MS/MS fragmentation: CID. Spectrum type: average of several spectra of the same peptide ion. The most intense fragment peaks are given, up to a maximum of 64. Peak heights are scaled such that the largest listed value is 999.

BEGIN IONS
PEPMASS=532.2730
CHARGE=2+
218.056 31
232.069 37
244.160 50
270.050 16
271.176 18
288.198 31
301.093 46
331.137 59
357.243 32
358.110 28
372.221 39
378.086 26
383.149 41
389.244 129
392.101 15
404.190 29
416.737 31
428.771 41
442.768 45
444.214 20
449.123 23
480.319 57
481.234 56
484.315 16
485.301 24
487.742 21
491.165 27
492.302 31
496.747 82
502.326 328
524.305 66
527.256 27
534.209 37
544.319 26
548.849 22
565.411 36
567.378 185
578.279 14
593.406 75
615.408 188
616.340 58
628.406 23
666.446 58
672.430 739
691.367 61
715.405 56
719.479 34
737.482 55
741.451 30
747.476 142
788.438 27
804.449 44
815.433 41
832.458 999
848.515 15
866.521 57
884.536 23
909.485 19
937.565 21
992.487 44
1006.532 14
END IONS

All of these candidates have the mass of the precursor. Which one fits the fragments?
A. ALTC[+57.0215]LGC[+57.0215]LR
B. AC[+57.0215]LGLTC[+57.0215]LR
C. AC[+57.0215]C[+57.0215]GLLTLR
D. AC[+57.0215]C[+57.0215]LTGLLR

Option C.

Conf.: 99%
Ion assignments: 288.198 [y2]; 389.244 [y3]; 502.326 [y4]; 615.408 [y5]; 672.430 [y6]; 832.458 [y7]; 416.737 [y7^2]; 992.487 [y8]; 496.747 [y8^2]; 232.069 [b2]; 392.101 [b3]; 449.123 [b4]; 271.176 [y2-17]; 372.221 [y3-17]; 484.315 [y4-18]; 485.301 [y4-17]; 815.433 [y7-17]; 487.742 [y8-18^2]; 218.056 [internal C[+57.0215]G]; 331.137 [internal C[+57.0215]GL]; 378.086 [internal C[+57.0215]C[+57.0215]G]; 444.214 [internal C[+57.0215]GLL]; 491.165 [internal C[+57.0215]C[+57.0215]GL]